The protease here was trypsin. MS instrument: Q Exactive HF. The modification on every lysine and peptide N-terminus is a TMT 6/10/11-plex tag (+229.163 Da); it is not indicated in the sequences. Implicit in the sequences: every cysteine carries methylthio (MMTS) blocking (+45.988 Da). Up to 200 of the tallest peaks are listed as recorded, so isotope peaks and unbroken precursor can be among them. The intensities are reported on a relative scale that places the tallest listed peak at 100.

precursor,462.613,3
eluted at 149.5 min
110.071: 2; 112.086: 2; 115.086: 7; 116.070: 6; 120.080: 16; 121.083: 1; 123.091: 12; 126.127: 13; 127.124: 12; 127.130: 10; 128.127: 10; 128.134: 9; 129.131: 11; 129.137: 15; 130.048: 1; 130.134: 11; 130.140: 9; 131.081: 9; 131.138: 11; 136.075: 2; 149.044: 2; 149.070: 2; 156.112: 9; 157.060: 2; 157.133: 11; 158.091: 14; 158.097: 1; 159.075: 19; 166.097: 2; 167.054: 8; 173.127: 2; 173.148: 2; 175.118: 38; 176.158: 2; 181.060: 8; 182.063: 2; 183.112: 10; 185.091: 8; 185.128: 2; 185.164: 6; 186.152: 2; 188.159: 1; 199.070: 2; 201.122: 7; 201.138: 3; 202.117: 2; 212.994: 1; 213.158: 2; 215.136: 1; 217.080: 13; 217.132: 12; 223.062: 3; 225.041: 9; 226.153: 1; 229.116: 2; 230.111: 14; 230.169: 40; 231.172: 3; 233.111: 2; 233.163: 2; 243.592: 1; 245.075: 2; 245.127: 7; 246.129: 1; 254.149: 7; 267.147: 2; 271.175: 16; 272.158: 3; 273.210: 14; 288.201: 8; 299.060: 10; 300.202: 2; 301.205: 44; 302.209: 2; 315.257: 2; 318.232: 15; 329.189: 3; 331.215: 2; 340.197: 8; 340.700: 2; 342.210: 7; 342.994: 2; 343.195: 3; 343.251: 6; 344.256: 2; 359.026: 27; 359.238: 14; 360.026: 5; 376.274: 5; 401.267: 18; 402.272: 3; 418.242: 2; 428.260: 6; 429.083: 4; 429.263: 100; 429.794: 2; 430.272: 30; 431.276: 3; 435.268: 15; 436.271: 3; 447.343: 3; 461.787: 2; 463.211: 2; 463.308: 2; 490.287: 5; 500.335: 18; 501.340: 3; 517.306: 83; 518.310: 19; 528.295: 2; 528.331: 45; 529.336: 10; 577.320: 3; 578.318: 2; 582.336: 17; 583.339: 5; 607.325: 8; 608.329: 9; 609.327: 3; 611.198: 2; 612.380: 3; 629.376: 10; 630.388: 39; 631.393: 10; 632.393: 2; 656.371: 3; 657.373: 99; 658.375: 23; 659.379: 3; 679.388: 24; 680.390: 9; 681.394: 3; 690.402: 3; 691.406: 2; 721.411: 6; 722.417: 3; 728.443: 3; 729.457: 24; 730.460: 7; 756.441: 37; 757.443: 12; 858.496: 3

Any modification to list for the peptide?
Nope.

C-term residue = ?
Arginine [R].

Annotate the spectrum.
y1 175.118, y2 288.201, y3 359.238, y4 430.272, y5 517.306, y6 630.388, y7 729.457, y8 858.496, b1 301.205, b2 429.263, b3 528.331, b4 657.373, b5 756.441, y1-NH3 158.091, y2-NH3 271.175, y3-NH3 342.210, y6-H2O 612.380, a1 273.210, a2 401.267, a3 500.335, a4 629.376, a5 728.443, internal SA-CO 131.081, internal AL-CO 157.133, internal SA 159.075, internal LS-CO 173.127, internal LS-H2O 183.112, internal AL 185.128, internal VL-CO 185.164, internal LS 201.122, internal VL 213.158, internal VE 229.116, internal SAA 230.111, internal LSA-H2O 254.149, internal LSA 272.158, internal LSAA 343.195, R-NH3 immonium 112.086, intact tag 230.169, reporter ion 126.127, reporter ion 127.124, reporter ion 127.130, reporter ion 128.127, reporter ion 128.134, reporter ion 129.131, reporter ion 129.137, reporter ion 130.134, reporter ion 130.140, reporter ion 131.138, intact tag isotope 231.172, b1 isotope 302.209, a2 isotope 402.272, y4 isotope 431.276, a3 isotope 501.340, y5 isotope 518.310, b3 isotope 529.336, y6 isotope 631.393, y6 2nd isotope 632.393, b4 isotope 658.375, b4 2nd isotope 659.379, y7 isotope 730.460, b5 isotope 757.443

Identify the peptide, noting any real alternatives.
AQVEVLSAALR
Confidence: 0.99
Other contenders: none